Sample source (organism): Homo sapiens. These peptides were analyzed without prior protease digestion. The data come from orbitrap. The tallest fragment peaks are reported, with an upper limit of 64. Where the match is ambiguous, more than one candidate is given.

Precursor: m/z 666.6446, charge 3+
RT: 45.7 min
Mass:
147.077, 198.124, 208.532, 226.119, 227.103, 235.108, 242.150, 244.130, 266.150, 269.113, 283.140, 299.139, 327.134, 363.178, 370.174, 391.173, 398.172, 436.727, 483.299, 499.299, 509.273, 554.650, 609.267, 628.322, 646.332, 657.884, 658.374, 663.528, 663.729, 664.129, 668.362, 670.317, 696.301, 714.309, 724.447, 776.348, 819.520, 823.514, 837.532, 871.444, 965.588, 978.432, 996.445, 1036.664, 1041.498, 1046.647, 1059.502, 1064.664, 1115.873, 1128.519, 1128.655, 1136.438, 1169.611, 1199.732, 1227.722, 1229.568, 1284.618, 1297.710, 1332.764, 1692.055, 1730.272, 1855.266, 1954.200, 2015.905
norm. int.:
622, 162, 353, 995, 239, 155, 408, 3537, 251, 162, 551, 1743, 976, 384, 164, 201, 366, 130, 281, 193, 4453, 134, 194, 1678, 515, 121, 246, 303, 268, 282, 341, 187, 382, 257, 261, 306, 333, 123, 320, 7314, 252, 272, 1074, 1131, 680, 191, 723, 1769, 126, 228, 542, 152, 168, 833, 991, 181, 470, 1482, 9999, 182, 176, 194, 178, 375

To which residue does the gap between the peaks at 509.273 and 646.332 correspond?
The two peaks differ by 137.059; this matches histidine (H), residue mass 137.059.

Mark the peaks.
147.077 = y1, 244.130 = y2, 509.273 = y5, 646.332 = y6, 871.444 = y8, 1059.502 = y10, 1284.618 = y12, 327.134 = b2, 398.172 = b3, 714.309 = b6, 996.445 = b9, 226.119 = y2-H2O, 227.103 = y2-NH3, 609.267 = b5-H2O, 696.301 = b6-H2O, 978.432 = b9-H2O, 299.139 = a2, 370.174 = a3, 235.108 = int YA, 266.150 = int PPA, 283.140 = int PQG, 363.178 = int PQH, 628.322 = int PQHPPA

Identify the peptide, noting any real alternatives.
YYAQTSPQGMPQHPPAPQ (confidence 99%)

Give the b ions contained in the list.
b2, b3, b6 and b9.

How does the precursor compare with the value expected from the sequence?
The calculated m/z comes out at 666.6440, for an error of +0.9 ppm.

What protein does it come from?
Far upstream element-binding protein 1 (FUBP1, Q96AE4), residues 625 to 642.